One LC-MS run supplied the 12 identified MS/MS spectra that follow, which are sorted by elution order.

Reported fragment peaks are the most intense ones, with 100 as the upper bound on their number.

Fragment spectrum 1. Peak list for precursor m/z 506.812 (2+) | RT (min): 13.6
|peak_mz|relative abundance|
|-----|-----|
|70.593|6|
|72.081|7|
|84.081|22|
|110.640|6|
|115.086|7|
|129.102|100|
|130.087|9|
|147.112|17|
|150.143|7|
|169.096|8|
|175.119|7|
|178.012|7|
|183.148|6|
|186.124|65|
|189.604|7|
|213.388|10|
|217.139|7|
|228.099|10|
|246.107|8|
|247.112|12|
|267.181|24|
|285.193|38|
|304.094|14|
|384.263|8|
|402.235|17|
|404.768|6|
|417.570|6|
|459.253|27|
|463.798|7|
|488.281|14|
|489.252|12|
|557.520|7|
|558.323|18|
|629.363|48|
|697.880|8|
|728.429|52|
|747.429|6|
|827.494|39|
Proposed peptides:
1. GKVVAVGPGTK [confident, 99%]
What each peak is: y_1 (147.112) | y_4 (402.235) | y_5 (459.253) | y_6 (558.323) | y_7 (629.363) | y_8 (728.429) | y_9 (827.494) | b_2 (186.124) | b_3 (285.193) | b_4 (384.263) | y_1-H2O (129.102) | y_1-NH3 (130.087) | b_2-NH3 (169.096) | b_3-H2O (267.181) | Imm-V (72.081) | Imm-K-NH3 (84.081)

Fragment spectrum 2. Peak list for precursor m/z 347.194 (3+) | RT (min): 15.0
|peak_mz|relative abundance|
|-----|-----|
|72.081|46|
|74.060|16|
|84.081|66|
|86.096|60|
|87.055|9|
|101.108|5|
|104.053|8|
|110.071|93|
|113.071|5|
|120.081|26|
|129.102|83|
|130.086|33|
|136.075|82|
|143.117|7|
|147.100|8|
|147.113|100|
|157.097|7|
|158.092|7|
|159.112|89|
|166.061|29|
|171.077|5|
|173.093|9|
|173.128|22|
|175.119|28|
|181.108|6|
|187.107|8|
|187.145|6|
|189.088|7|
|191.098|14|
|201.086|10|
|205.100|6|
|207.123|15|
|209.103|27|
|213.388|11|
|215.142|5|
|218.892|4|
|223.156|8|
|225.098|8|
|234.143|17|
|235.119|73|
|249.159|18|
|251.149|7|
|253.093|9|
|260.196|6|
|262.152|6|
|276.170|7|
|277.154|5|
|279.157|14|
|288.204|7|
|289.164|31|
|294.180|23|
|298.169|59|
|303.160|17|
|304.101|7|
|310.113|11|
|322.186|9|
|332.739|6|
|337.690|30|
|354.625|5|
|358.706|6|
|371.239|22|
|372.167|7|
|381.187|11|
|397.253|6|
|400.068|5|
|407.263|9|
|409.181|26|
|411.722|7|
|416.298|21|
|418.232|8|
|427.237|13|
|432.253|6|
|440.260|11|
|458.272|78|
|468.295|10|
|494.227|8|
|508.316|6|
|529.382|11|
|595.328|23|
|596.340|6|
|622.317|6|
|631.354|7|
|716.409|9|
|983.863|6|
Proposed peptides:
1. SVHAHTIFK [confident, 99%]
What each peak is: y_1 (147.113) | y_1^2 (74.060) | y_2 (294.180) | y_3 (407.263) | y_4 (508.316) | y_6 (716.409) | y_6^2 (358.706) | y_7^2 (427.237) | b_2 (187.107) | y_1-H2O (129.102) | y_1-NH3 (130.086) | y_2-H2O (276.170) | y_2-NH3 (277.154) | y_7-H2O^2 (418.232) | a_2 (159.112) | Imm-V (72.081) | Imm-K-NH3 (84.081) | Imm-L/I (86.096) | Imm-K (101.108) | Imm-H (110.071) | Imm-F (120.081)
Likely interfering peptide: HDGVYAHIK [z=3] - b_2 (253.093) | y_2 (260.196) | b_3 (310.113) | y_3 (397.253) | b_4 (409.181) | y_4 (468.295) | y_5 (631.354)

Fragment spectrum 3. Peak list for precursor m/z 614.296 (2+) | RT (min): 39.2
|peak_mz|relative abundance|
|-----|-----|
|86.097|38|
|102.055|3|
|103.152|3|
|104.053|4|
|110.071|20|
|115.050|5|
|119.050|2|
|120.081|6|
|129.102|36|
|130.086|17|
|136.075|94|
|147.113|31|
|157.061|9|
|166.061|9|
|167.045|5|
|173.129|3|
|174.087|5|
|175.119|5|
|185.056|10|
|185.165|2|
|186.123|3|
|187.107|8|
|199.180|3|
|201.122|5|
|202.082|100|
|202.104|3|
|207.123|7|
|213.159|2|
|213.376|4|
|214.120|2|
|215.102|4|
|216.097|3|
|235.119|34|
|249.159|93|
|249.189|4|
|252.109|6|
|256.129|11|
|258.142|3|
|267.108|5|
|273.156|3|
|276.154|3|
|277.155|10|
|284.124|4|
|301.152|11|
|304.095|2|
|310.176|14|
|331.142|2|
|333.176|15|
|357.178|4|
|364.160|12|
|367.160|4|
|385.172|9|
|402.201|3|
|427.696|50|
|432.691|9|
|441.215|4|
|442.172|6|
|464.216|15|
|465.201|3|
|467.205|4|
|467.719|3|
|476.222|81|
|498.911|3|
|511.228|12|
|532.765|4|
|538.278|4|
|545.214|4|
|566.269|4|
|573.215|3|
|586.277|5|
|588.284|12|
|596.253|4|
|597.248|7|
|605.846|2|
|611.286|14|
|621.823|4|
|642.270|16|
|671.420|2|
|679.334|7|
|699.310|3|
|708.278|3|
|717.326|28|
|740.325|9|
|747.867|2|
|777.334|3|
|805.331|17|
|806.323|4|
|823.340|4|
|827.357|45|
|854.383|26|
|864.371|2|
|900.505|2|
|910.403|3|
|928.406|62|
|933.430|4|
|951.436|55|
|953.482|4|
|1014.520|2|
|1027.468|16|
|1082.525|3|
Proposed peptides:
1. YLPHEFMYK [confident, 99%]
What each peak is: y_1 (147.113) | y_2 (310.176) | y_3 (441.215) | y_4 (588.284) | y_5 (717.326) | y_6 (854.383) | y_6^2 (427.696) | y_7 (951.436) | y_7^2 (476.222) | y_8^2 (532.765) | b_2 (277.155) | y_1-H2O (129.102) | y_1-NH3 (130.086) | y_5-H2O (699.310) | y_7-H2O (933.430) | a_2 (249.159) | int. PH-CO (207.123) | int. PH (235.119) | int. HE (267.108) | int. PHE (364.160) | int. PHEF (511.228) | int. HEFM (545.214) | int. PHEFM (642.270) | int. PHEFMY (805.331) | Imm-L/I (86.097) | Imm-E (102.055) | Imm-M (104.053) | Imm-H (110.071) | Imm-F (120.081) | Imm-Y (136.075)
Likely interfering peptide: SNVTSEFMGEK [z=2] - b_2 (202.082) | y_2 (276.154) | b_3 (301.152) | y_3 (333.176) | b_4 (402.201) | y_4 (464.216) | y_5 (611.286) | y_6 (740.325) | y_7 (827.357) | y_8 (928.406) | y_9 (1027.468)

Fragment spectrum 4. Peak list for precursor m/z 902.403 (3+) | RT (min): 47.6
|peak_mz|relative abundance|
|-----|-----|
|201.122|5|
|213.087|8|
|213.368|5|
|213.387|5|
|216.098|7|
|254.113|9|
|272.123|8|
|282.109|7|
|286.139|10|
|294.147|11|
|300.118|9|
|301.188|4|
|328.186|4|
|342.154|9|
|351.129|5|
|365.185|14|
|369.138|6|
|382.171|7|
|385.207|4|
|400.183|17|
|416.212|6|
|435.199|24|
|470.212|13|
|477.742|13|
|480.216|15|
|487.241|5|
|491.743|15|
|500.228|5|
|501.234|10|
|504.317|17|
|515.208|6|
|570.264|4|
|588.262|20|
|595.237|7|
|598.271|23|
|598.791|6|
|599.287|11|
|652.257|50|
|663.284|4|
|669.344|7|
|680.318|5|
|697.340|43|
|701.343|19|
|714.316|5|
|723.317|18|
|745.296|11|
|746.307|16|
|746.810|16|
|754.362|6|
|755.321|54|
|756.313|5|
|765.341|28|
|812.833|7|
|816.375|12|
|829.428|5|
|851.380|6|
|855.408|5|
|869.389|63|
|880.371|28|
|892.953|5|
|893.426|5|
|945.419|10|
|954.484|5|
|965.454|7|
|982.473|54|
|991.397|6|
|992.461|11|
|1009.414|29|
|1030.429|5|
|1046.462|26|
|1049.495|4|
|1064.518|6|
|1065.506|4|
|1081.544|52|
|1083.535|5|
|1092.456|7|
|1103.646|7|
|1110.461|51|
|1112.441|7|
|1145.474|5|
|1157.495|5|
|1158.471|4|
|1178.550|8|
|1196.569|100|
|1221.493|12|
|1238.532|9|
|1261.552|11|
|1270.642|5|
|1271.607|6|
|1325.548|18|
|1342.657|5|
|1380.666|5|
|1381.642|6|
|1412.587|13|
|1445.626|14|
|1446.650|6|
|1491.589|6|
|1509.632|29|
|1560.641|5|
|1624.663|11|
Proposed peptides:
1. FGHQQVGDIVDPSSQTEDLGDDAM[Oxidation]K [confident, 99%]
What each peak is: y_2 (294.147) | y_3 (365.185) | y_4 (480.216) | y_5 (595.237) | y_6 (652.257) | y_7 (765.341) | y_8 (880.371) | y_9 (1009.414) | y_10 (1110.461) | y_11 (1238.532) | y_12 (1325.548) | y_12^2 (663.284) | y_13 (1412.587) | y_14 (1509.632) | y_14^2 (755.321) | y_15 (1624.663) | y_15^2 (812.833) | b_3 (342.154) | b_4 (470.212) | b_5 (598.271) | b_6 (697.340) | b_7 (754.362) | b_8 (869.389) | b_8^2 (435.199) | b_9 (982.473) | b_9^2 (491.743) | b_10 (1081.544) | b_11 (1196.569) | b_11^2 (598.791) | b_13 (1380.666) | y_3-CH4SO (301.188) | y_4-CH4SO (416.212) | y_6-CH4SO (588.262) | y_7-CH4SO (701.343) | y_8-CH4SO (816.375) | y_9-CH4SO (945.419) | y_9-H2O (991.397) | y_10-CH4SO (1046.462) | y_10-H2O (1092.456) | y_11-NH3 (1221.493) | y_12-CH4SO (1261.552) | y_14-CH4SO^2 (723.317) | y_14-H2O^2 (746.307) | y_14-NH3^2 (746.810) | b_6-NH3 (680.318) | b_8-H2O (851.380) | b_9-NH3 (965.454) | b_10-NH3 (1064.518) | b_11-H2O (1178.550) | a_6 (669.344) | a_9 (954.484) | int. DP (213.087) | int. SQ (216.098) | int. VGD (272.123) | int. DPS-H2O (282.109) | int. GDI (286.139) | int. DPS (300.118) | int. DIV (328.186) | int. VGDI (385.207) | int. QVGD (400.183)

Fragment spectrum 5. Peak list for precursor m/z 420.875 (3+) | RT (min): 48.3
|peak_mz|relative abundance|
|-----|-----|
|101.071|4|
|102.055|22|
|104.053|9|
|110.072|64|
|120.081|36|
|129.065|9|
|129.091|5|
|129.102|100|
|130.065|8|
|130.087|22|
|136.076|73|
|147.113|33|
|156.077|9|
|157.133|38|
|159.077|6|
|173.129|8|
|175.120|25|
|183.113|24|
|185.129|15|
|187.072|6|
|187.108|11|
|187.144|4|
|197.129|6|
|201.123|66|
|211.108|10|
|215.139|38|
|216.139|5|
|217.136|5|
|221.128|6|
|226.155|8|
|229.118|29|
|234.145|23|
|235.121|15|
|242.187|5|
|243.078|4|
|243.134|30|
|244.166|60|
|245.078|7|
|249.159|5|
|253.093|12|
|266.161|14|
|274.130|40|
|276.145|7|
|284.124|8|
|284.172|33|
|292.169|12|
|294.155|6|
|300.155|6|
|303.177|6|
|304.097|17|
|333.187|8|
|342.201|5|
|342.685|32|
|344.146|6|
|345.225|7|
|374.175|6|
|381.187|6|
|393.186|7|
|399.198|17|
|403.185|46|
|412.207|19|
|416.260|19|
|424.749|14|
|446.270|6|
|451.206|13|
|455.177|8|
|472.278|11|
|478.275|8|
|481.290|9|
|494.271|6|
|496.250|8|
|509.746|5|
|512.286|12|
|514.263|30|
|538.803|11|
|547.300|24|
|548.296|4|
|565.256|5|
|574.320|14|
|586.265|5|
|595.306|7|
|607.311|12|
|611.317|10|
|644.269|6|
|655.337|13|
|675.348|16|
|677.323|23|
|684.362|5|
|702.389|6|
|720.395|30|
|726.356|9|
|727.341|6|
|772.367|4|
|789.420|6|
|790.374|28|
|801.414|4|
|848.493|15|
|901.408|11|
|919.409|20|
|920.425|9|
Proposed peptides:
1. VEIEDYLDHK [confident, 99%]
What each peak is: y_1 (147.113) | y_2 (284.172) | y_3 (399.198) | y_4 (512.286) | y_5 (675.348) | y_6 (790.374) | y_7 (919.409) | b_2 (229.118) | b_3 (342.201) | b_5 (586.265) | y_1-H2O (129.102) | y_1-NH3 (130.087) | y_2-H2O (266.161) | y_3-H2O (381.187) | y_4-H2O (494.271) | y_6-H2O (772.367) | y_7-H2O (901.408) | y_7-H2O^2 (451.206) | b_2-H2O (211.108) | a_2 (201.123) | Imm-E (102.055) | Imm-H (110.072) | Imm-Y (136.076)

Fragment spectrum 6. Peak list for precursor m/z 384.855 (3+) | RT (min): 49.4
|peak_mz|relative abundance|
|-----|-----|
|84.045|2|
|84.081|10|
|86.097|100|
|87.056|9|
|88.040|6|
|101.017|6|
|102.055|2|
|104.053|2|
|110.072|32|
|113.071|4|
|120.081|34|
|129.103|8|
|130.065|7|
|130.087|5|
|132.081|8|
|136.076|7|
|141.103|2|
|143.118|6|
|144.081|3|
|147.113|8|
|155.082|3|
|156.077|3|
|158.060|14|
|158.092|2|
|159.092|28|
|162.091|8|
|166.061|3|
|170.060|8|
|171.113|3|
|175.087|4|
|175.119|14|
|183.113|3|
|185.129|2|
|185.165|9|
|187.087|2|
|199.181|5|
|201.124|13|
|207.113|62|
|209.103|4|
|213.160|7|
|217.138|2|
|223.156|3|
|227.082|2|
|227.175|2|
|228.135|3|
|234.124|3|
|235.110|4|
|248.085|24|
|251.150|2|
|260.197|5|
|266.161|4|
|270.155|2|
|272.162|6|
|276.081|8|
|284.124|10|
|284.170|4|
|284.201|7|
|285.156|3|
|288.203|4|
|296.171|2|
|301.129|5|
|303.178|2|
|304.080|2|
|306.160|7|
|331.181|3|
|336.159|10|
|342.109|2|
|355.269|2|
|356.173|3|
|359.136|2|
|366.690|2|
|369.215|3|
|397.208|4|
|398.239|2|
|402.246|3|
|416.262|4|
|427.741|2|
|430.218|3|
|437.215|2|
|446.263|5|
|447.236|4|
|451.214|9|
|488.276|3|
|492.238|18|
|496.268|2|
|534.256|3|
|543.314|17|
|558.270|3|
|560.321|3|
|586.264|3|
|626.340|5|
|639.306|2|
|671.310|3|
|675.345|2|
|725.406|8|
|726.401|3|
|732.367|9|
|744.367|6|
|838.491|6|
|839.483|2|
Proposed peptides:
1. SFWGDIYHK [confident, 99%]
What each peak is: y_1 (147.113) | y_2 (284.170) | y_3 (447.236) | y_4 (560.321) | y_5 (675.345) | y_6 (732.367) | y_6^2 (366.690) | b_2 (235.110) | y_1-H2O (129.103) | y_1-NH3 (130.087) | y_2-H2O (266.161) | y_7-NH3^2 (451.214) | a_2 (207.113) | int. YH (301.129) | int. WGD (359.136) | Imm-K-NH3 (84.081) | Imm-L/I (86.097) | Imm-D (88.040) | Imm-H (110.072) | Imm-F (120.081) | Imm-Y (136.076) | Imm-W (159.092)
Likely interfering peptide: LLNFAHIVSHNLR [z=4] - y_1 (175.119) | b_2 (227.175) | y_2 (288.203) | y_3 (402.246) | y_5 (626.340) | y_6 (725.406) | y_7 (838.491)

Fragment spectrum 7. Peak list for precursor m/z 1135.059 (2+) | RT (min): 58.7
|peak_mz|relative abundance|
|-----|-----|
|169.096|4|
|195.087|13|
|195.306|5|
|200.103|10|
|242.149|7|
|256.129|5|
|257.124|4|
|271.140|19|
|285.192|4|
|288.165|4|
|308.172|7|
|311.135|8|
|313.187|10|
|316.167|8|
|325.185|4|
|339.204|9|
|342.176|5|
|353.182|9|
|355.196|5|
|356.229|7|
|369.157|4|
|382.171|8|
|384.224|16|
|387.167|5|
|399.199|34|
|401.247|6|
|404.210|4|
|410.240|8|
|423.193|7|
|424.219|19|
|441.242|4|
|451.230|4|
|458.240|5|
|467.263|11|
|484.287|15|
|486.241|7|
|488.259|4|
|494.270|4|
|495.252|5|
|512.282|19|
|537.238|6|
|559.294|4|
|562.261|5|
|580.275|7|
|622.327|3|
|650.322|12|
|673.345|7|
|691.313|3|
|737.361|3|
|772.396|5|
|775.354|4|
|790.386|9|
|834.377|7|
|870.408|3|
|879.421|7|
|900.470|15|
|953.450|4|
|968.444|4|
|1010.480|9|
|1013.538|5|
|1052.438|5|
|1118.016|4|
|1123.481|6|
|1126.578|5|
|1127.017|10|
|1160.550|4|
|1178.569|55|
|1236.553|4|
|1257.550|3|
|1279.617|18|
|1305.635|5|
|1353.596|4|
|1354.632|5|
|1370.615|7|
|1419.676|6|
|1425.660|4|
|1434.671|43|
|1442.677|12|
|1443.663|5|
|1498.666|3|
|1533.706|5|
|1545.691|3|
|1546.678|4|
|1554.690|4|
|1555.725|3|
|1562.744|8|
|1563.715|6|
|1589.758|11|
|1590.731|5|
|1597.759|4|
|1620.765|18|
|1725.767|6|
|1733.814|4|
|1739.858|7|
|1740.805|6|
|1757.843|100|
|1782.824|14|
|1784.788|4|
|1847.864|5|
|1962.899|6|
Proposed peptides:
1. AAQAGIPAFYTPAGYGTEVAEGK [confident, 99%]
What each peak is: y_4 (404.210) | y_8 (790.386) | y_9 (953.450) | y_10 (1010.480) | y_12 (1178.569) | y_13 (1279.617) | y_14 (1442.677) | y_15 (1589.758) | y_17 (1757.843) | y_17^2 (879.421) | b_3 (271.140) | b_4 (342.176) | b_5 (399.199) | b_6 (512.282) | y_12-H2O (1160.550) | y_14-NH3 (1425.660) | y_17-NH3 (1740.805) | y_17-H2O^2 (870.408) | b_5-NH3 (382.171) | b_6-H2O (494.270) | b_6-NH3 (495.252) | b_17-NH3 (1620.765) | a_6 (484.287) | int. PA (169.096) | int. AQ (200.103) | int. AGI (242.149) | int. QAG (257.124) | int. PAF (316.167) | int. AGIP (339.204) | int. PAFYT (580.275)

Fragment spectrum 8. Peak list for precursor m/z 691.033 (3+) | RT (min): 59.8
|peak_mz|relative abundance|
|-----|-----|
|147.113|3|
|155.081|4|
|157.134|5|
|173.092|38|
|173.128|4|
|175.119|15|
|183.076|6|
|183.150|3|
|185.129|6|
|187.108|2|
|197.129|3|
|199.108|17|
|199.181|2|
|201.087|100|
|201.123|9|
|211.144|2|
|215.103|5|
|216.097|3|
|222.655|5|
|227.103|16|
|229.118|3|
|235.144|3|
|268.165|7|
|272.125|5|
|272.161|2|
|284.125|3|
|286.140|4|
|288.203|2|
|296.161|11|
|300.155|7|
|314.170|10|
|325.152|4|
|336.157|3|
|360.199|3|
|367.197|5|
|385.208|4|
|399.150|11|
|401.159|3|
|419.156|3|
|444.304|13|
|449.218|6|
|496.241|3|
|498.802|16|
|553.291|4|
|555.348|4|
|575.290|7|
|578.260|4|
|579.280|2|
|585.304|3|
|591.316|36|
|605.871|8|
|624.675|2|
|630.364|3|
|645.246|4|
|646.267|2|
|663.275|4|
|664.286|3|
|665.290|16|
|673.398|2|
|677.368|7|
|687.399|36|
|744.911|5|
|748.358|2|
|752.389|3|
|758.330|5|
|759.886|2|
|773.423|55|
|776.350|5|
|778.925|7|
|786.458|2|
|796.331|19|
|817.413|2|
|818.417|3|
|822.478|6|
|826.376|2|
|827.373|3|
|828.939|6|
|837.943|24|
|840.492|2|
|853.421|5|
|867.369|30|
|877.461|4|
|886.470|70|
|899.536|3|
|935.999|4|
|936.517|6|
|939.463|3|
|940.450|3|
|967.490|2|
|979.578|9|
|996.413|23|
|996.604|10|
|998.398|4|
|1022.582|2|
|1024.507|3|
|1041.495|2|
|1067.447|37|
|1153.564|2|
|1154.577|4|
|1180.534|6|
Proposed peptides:
1. GEVPEGEYTIPIGVADIRR [probable, 90%]
What each peak is: y_1 (175.119) | y_3 (444.304) | y_3^2 (222.655) | y_5 (630.364) | y_7 (786.458) | y_8 (899.536) | y_9 (996.604) | y_9^2 (498.802) | y_10^2 (555.348) | y_11^2 (605.871) | y_12^2 (687.399) | b_3 (286.140) | y_9-NH3 (979.578)

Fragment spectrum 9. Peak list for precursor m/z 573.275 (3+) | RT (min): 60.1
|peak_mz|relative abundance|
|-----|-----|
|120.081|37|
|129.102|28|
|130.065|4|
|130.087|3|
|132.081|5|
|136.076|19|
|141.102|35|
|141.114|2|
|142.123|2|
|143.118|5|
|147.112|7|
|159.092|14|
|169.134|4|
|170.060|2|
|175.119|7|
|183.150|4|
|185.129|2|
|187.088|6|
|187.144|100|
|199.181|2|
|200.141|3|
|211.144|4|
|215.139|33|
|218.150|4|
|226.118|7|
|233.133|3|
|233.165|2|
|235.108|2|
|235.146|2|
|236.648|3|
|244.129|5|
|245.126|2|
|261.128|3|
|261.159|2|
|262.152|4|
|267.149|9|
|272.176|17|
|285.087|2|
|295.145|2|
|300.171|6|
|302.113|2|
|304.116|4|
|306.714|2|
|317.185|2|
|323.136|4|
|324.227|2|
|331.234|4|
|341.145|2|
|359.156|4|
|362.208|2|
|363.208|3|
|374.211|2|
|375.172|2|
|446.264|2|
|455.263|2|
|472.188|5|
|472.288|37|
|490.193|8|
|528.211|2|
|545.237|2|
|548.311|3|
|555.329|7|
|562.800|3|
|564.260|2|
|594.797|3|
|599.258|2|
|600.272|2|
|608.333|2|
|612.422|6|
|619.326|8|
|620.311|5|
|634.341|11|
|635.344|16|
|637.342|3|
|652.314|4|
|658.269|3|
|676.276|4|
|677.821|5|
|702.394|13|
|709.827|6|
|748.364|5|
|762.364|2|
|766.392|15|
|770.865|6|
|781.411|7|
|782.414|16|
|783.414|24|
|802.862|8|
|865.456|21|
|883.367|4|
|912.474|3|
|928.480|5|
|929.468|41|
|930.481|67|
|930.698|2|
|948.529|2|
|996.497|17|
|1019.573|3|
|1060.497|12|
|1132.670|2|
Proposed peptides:
1. IWDDKMYFM[Oxidation]PLSR [confident, 99%]
What each peak is: y_1 (175.119) | y_2 (262.152) | y_4 (472.288) | y_4^2 (236.648) | y_5 (619.326) | y_6 (766.392) | y_8 (1060.497) | y_9^2 (594.797) | y_10^2 (652.314) | y_11^2 (709.827) | y_12^2 (802.862) | b_2 (300.171) | y_2-NH3 (245.126) | y_4-NH3 (455.263) | y_5-CH4SO (555.329) | y_6-CH4SO (702.394) | y_7-CH4SO (865.456) | y_8-CH4SO (996.497) | y_9-CH4SO^2 (562.800) | y_10-CH4SO^2 (620.311) | y_12-CH4SO^2 (770.865) | a_2 (272.176) | int. DDK (359.156) | int. DKM (375.172) | int. WDDK (545.237) | Imm-F (120.081) | Imm-Y (136.076) | Imm-W (159.092)

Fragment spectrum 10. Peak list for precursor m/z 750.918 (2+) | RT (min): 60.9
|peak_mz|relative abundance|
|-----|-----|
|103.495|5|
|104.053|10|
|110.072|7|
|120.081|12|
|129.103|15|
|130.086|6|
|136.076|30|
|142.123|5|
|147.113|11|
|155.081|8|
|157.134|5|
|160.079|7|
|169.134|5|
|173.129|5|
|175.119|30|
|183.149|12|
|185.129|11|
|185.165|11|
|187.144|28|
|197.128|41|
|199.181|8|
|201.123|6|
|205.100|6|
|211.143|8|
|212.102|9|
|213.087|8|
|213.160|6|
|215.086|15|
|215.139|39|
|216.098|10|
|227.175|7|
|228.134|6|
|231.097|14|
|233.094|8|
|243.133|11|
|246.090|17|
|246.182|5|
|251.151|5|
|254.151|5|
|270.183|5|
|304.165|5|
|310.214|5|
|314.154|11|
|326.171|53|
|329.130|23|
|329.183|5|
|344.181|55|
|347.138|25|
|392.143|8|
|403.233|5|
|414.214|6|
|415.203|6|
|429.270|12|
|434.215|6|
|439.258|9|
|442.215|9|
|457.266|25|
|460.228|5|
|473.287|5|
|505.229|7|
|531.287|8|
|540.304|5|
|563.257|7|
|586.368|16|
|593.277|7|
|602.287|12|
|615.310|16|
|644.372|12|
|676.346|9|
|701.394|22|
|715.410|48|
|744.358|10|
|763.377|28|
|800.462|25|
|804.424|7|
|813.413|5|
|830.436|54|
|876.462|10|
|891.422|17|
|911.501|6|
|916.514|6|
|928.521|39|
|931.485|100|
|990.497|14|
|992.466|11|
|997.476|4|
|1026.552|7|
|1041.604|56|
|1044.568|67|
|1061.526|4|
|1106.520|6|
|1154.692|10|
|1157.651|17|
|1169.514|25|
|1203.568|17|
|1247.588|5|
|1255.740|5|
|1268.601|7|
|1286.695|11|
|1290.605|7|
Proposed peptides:
1. MNTILQVDLAQVR [probable, 90%]
What each peak is: y_1 (175.119) | y_4 (473.287) | y_5 (586.368) | y_6 (701.394) | y_7 (800.462) | y_8 (928.521) | y_9 (1041.604) | y_10 (1154.692) | y_11 (1255.740) | b_2 (246.090) | b_3 (347.138) | b_4 (460.228) | y_8-NH3 (911.501) | b_3-H2O (329.130) | b_4-H2O (442.215) | int. NTI (329.183) | Imm-M (104.053)

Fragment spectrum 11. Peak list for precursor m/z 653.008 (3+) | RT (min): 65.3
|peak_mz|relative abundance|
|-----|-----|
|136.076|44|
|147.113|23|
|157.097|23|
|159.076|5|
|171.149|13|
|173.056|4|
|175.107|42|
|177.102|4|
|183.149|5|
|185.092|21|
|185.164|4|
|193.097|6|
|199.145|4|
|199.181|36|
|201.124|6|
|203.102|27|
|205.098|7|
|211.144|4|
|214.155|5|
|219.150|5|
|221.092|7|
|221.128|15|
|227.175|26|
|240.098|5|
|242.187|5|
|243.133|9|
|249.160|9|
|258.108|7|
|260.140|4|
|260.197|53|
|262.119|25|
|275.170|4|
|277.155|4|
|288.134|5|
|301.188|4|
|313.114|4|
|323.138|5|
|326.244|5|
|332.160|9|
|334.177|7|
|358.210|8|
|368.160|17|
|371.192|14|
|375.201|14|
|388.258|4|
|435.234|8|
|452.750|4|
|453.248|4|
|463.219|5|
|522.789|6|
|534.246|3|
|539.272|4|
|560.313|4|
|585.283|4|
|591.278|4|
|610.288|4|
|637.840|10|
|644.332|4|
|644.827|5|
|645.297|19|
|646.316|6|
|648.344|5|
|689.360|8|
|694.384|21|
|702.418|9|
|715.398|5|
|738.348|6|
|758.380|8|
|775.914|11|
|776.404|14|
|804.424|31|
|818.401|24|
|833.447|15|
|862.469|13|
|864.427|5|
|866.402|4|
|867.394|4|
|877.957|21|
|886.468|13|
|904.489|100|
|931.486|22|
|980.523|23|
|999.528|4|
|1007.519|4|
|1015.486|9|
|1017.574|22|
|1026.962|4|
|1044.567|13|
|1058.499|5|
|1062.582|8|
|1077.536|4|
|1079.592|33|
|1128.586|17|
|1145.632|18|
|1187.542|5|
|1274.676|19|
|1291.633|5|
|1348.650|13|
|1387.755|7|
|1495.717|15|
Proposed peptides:
1. TTFGYLEQIPFREDLK [confident, 99%]
What each peak is: y_1 (147.113) | y_2 (260.197) | y_7 (904.489) | y_7^2 (452.750) | y_8 (1017.574) | y_9 (1145.632) | y_10 (1274.676) | y_10^2 (637.840) | y_11 (1387.755) | y_11^2 (694.384) | y_12^2 (775.914) | y_13^2 (804.424) | y_14^2 (877.957) | b_2 (203.102) | y_2-H2O (242.187) | b_2-H2O (185.092) | b_3-H2O (332.160) | a_2 (175.107) | int. FG-CO (177.102) | int. IP-CO (183.149) | int. GY-CO (193.097) | int. FG (205.098) | int. IP (211.144) | int. GY (221.092) | int. EQ-H2O (240.098) | int. LE (243.133) | int. YL-CO (249.160) | int. EQ (258.108) | int. YL (277.155) | int. GYL (334.177) | int. IPF (358.210) | int. FGY (368.160) | int. LEQ (371.192) | int. GYLE (463.219) | int. PFRED (645.297) | int. PFREDL (758.380) | Imm-Y (136.076) | y_7^2+i (453.248)

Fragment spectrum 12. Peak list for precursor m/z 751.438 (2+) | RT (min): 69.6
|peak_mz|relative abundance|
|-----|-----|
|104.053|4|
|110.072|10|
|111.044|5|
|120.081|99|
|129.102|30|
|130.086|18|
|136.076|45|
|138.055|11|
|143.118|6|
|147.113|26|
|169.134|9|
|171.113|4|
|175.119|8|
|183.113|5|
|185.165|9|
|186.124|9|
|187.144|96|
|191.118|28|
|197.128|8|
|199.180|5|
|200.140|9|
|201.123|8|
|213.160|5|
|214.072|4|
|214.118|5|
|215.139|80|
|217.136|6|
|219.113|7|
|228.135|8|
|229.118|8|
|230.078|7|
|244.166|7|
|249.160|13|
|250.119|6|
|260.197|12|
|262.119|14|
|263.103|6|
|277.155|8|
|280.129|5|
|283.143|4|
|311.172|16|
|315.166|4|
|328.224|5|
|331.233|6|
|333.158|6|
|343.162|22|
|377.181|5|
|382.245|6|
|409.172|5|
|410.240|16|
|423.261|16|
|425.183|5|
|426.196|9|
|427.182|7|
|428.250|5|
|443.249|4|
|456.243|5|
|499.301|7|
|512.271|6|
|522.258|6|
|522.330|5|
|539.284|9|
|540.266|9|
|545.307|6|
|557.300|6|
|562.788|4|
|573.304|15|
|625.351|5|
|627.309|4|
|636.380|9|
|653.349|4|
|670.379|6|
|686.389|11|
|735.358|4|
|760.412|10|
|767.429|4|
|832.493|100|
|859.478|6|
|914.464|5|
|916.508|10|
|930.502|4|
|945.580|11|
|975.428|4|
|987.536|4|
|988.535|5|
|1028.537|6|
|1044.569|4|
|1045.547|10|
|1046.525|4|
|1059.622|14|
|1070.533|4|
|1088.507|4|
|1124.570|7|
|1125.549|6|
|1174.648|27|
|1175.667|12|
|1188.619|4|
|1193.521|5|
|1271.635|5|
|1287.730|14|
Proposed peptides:
1. TLIDNLPVNVYIK [confident, 99%]
What each peak is: y_1 (147.113) | y_2 (260.197) | y_3 (423.261) | y_4 (522.330) | y_7 (832.493) | y_8 (945.580) | y_9 (1059.622) | y_10 (1174.648) | y_11 (1287.730) | b_2 (215.139) | b_3 (328.224) | b_4 (443.249) | b_5 (557.300) | b_6 (670.379) | b_7 (767.429) | y_1-H2O (129.102) | y_1-NH3 (130.086) | b_2-H2O (197.128) | b_5-H2O (539.284) | b_5-NH3 (540.266) | b_6-NH3 (653.349) | a_2 (187.144) | int. VN-CO (186.124) | int. NL-CO (200.140) | int. ID-CO (201.123) | int. VN (214.118) | int. NL (228.135) | int. ID (229.118) | int. DN (230.078) | int. YI-CO (249.160) | int. YI (277.155) | int. PVN (311.172) | int. IDN (343.162) | int. NVY (377.181) | int. PVNV (410.240) | int. LIDN (456.243) | int. PVNVY (573.304) | int. PVNVYI (686.389) | Imm-Y (136.076)

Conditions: Material from Maribacter sp. MAR_2009_72 was analysed. Recorded for this sample: strain: MAR_2009_72 (DSM 29384); material: cells; medium: HaHa_100V with 0.3 g/L casamino acids; treatment: galactose; dose: 2 g/L; time: harvest at OD600 0.25. Proteolysis was carried out with trypsin. Spectra from Q Exactive HF, fragmentation method HCD.